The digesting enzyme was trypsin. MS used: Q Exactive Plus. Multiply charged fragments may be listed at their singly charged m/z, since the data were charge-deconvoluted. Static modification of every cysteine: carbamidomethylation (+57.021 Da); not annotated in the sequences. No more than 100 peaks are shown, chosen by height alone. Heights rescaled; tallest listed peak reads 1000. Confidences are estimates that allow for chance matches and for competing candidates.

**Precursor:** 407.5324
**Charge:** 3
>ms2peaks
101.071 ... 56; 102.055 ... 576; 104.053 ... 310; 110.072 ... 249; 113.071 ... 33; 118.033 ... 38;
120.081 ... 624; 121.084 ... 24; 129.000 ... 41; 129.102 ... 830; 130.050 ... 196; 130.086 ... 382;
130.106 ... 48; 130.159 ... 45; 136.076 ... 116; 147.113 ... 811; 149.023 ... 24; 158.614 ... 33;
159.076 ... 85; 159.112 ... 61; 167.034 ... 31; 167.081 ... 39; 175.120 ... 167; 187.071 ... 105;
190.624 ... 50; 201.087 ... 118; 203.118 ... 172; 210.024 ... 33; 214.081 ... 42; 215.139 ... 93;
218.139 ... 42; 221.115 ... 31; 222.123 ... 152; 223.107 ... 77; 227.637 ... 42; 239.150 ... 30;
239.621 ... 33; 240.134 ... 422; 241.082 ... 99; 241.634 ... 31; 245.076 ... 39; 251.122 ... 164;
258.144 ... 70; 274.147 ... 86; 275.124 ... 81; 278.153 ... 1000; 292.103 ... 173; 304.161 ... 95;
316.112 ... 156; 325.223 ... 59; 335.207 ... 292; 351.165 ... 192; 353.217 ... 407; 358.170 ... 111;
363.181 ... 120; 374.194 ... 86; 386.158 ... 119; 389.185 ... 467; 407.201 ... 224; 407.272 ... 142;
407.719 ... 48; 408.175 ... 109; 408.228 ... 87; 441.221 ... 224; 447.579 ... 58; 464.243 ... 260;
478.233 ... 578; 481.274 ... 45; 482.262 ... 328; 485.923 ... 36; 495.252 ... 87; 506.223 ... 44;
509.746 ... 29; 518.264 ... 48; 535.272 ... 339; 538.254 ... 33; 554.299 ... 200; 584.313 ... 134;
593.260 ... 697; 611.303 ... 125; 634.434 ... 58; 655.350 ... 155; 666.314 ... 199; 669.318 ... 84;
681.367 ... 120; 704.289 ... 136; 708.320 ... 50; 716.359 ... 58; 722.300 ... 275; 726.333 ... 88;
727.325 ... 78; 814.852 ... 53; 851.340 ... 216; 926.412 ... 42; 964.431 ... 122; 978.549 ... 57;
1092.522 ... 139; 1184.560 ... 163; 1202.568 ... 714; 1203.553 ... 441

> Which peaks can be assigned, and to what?
- 101.071: a1
- 102.055: Imm-E
- 104.053: Imm-M
- 120.081: b2-H2O^2
- 129.102: y1-H2O
- 130.086: y1-NH3
- 130.106: y1-H2O isotope
- 147.113: y1
- 159.076: int. DA-CO
- 187.071: int. DA
- 201.087: int. AE
- 239.150: b2-H2O
- 239.621: y4^2
- 240.134: b2-NH3
- 241.634: b4-NH3^2
- 245.076: int. ED
- 278.153: y2
- 316.112: int. EDA
- 353.217: b3-NH3
- 363.181: b6-H2O^2
- 389.185: y3-H2O
- 478.233: y4
- 481.274: b4-H2O
- 482.262: b4-NH3
- 538.254: y9-NH3^2
- 593.260: y5
- 611.303: b5-NH3
- 704.289: y6-H2O
- 722.300: y6
- 726.333: b6-NH3
- 851.340: y7
- 926.412: b8-NH3
- 964.431: y8
- 1092.522: y9

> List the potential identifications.
QKLEEDAEMK
Match probability: 99%

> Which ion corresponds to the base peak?
The ion at m/z 278.153 is y2, corresponding to the last 2 residues (MK), charge 1+.

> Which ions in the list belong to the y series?
y1, y2, y4, y5, y6, y7, y8 and y9.

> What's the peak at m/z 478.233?
m/z 478.233: y4, the last 4 residues (AEMK), charge 1+.